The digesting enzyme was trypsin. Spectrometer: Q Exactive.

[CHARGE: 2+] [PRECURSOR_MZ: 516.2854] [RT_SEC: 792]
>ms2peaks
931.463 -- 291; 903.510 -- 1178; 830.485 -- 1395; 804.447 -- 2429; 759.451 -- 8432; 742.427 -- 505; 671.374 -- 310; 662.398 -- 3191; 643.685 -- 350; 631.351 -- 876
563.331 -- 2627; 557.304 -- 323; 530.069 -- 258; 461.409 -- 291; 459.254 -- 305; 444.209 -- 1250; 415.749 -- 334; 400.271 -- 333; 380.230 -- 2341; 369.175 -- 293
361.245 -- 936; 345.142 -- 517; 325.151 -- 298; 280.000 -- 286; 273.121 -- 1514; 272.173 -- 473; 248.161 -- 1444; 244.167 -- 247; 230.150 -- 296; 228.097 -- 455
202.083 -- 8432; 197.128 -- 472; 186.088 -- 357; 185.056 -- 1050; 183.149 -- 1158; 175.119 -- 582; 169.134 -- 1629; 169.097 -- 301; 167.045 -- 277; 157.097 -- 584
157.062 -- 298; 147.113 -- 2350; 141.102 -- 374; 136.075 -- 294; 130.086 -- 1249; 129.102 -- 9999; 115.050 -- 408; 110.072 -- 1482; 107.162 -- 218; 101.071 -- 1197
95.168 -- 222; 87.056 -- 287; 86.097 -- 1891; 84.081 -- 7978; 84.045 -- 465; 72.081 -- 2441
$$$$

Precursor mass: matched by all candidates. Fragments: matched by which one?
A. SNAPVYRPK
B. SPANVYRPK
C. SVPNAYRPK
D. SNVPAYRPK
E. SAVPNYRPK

Answer: A
The number of matched b and y ions is 11 for A, 5 for B, 4 for C, 7 for D and 4 for E.

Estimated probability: 0.99
Annotation: [(72.08, "imm(V)"), (84.08, "imm(K-NH3)"), (87.06, "imm(N)"), (129.10, "y1-H2O+"), (130.09, "y1-NH3+"), (136.08, "imm(Y)"), (141.10, "internal AP-CO"), (147.11, "y1+"), (169.10, "internal AP"), (169.13, "internal PV-CO"), (185.06, "b2-NH3+"), (186.09, "internal NA"), (197.13, "internal PV"), (202.08, "b2+"), (244.17, "y2+"), (273.12, "b3+"), (380.23, "y6++"), (400.27, "y3+"), (415.75, "y7++"), (563.33, "y4+"), (662.40, "y5+"), (742.43, "y6-NH3+"), (759.45, "y6+"), (830.49, "y7+")]